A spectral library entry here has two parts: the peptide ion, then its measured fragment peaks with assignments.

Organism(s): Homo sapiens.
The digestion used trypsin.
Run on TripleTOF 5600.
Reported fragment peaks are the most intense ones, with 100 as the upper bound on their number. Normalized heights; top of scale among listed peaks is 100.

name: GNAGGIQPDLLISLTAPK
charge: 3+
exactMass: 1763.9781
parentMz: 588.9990
mzs: [86.092, 101.066, 120.077, 172.067, 173.126, 201.120, 213.073, 213.087, 230.122, 242.146, 244.161, 258.119, 284.156, 311.168, 315.193, 315.206, 326.174, 340.132, 351.166, 355.188, 357.152, 416.255, 425.219, 427.222, 435.193, 437.205, 453.198, 453.217, 468.177, 529.321, 529.351, 550.291, 581.273, 584.359, 598.290, 616.325, 616.348, 616.373, 693.340, 693.370, 729.442, 729.463, 729.486, 806.427, 806.457, 810.370, 810.399, 842.506, 842.539, 842.569, 873.466, 906.429, 906.452, 919.517, 919.545, 923.415, 923.450, 923.479, 955.638, 1018.530, 1036.553, 1036.588, 1167.687, 1167.715, 1167.738]
intensities: [47, 9, 8, 17, 8, 12, 10, 18, 13, 10, 47, 25, 12, 8, 18, 8, 17, 18, 8, 13, 11, 22, 14, 8, 8, 9, 11, 21, 9, 18, 16, 8, 23, 9, 16, 8, 65, 100, 12, 19, 54, 58, 14, 13, 17, 15, 12, 14, 27, 17, 8, 11, 12, 16, 23, 9, 15, 23, 11, 13, 14, 9, 33, 29, 25]
ion: [null, null, null, null, null, null, null, null, null, null, "y2", null, null, null, null, "y3", null, null, null, null, "b5", "y4", null, null, null, null, null, "b6-NH3", null, null, null, null, "b7-NH3", "y11 2+", "b7", null, null, "y6", null, null, "y7", null, null, null, null, "b9", null, null, "y8", null, null, "b10-NH3", null, null, null, null, "b10", null, null, "b11-H2O", "b11", null, "y11", null, null]
Probability correct: 99%